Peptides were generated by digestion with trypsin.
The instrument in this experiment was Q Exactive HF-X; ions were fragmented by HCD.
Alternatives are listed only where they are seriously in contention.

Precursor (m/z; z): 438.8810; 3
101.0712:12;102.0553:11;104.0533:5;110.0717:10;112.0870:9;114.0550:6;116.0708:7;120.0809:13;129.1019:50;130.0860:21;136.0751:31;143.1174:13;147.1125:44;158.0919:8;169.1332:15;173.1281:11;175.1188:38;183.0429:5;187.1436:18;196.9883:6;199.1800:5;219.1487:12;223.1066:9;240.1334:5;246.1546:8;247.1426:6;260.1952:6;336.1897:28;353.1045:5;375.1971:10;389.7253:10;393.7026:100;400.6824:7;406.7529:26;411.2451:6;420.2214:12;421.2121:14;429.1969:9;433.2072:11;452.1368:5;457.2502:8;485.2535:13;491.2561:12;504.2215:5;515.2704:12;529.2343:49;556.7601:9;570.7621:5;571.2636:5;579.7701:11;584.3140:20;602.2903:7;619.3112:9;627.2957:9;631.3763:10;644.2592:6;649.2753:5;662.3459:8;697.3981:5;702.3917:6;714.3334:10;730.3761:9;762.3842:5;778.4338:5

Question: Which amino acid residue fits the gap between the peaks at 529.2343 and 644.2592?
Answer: Observed difference: 115.0249. Matching residue: aspartate (D). Residue mass: 115.0269.

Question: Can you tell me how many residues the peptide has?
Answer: Length: 11 residues.

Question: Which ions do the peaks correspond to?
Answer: 175.1188 [y1+ +R], 515.2704 [y4+ +GPW], 336.1897 [y5++ +R], 393.7026 [y6++ +D], 579.7701 [y10++], 529.2343 [b5+], 644.2592 [b6+ +D], 400.6824 [b7++ +R], 429.1969 [b8++ +G], 570.7621 [b10++ +PW], 158.0919 [y1-NH3+], 433.2072 [parent-NH3+++], 102.0553 [E immonium], 112.0870 [R-NH3 immonium], 571.2636 [b10++ iso1]

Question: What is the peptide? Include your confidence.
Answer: RGAEDDRGPWR 99%

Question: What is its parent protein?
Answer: Eukaryotic translation initiation factor 3 subunit A (EIF3A, Q14152), residues 1131 to 1141.

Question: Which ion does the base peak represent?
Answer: At m/z 393.7026: y6++, corresponding to the last 6 residues (DRGPWR), charge 2+.